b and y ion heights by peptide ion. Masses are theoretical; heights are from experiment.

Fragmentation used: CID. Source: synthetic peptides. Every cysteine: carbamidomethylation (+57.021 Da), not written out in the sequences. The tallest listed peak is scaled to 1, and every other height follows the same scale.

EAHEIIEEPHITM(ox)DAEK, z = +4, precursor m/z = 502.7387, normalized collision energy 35
234.098 : 0.003 [b4++]
276.155 : 0.066 [y2]
290.640 : 0.014 [b5++]
305.131 : 0.007 [y5++]
338.146 : 1.000 [b3]
347.182 : 0.031 [b6++]
347.193 : 0.031 [y3]
396.185 : 0.008 [y10+++]
411.703 : 0.012 [b7++]
412.197 : 0.007 [y7++]
433.551 : 0.095 [b11+++]
439.199 : 0.241 [y11+++]
462.219 : 0.055 [y4]
467.188 : 0.195 [b4]
467.233 : 0.195 [b12+++]
476.225 : 0.120 [b8++]
476.894 : 0.155 [y12+++]
480.726 : 0.019 [y8++]
514.589 : 0.001 [y13+++]
516.245 : 0.011 [b13+++]
529.253 : 0.800 [y9++]
578.266 : 0.011 [b15+++]
593.774 : 0.465 [y10++]
603.289 : 0.013 [y15+++]
609.255 : 0.005 [y5]
649.822 : 0.361 [b11++]
693.357 : 0.015 [b6]
700.346 : 0.011 [b12++]
710.303 : 0.027 [y6]
771.379 : 0.004 [y13++]
823.387 : 0.010 [y7]
951.442 : 0.003 [b8]
1057.498 : 0.003 [y9]

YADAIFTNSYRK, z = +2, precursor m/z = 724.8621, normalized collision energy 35
235.108 : 0.042 [b2]
303.214 : 0.039 [y2]
350.135 : 0.226 [b3]
421.172 : 0.214 [b4]
458.238 : 0.036 [y7++]
466.277 : 0.039 [y3]
514.780 : 0.026 [y8++]
534.256 : 0.110 [b5]
550.298 : 0.182 [y9++]
553.309 : 0.131 [y4]
607.812 : 0.255 [y10++]
643.330 : 0.095 [y11++]
651.809 : 0.020 [b11++]
667.352 : 0.140 [y5]
681.324 : 0.048 [b6]
768.400 : 0.340 [y6]
782.372 : 0.018 [b7]
896.415 : 0.008 [b8]
915.468 : 1.000 [y7]
983.447 : 0.005 [b9]
1028.552 : 0.230 [y8]
1099.589 : 0.057 [y9]
1146.510 : 0.003 [b10]
1214.616 : 0.054 [y10]
1285.654 : 0.005 [y11]
1302.611 : 0.031 [b11]

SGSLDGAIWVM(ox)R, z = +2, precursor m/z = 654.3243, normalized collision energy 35
232.093 : 0.066 [b3]
322.154 : 0.130 [y2]
345.177 : 0.031 [b4]
396.215 : 0.011 [y6++]
421.223 : 0.210 [y3]
460.204 : 0.216 [b5]
482.239 : 0.026 [y8++]
538.781 : 0.083 [y9++]
582.298 : 0.100 [y10++]
588.262 : 0.238 [b7]
607.302 : 1.000 [y4]
701.346 : 0.352 [b8]
720.386 : 0.440 [y5]
791.423 : 0.104 [y6]
848.445 : 0.427 [y7]
887.426 : 0.149 [b9]
963.472 : 0.354 [y8]
986.494 : 0.094 [b10]
1076.556 : 0.030 [y9]
1133.530 : 0.125 [b11]
1163.588 : 0.003 [y10]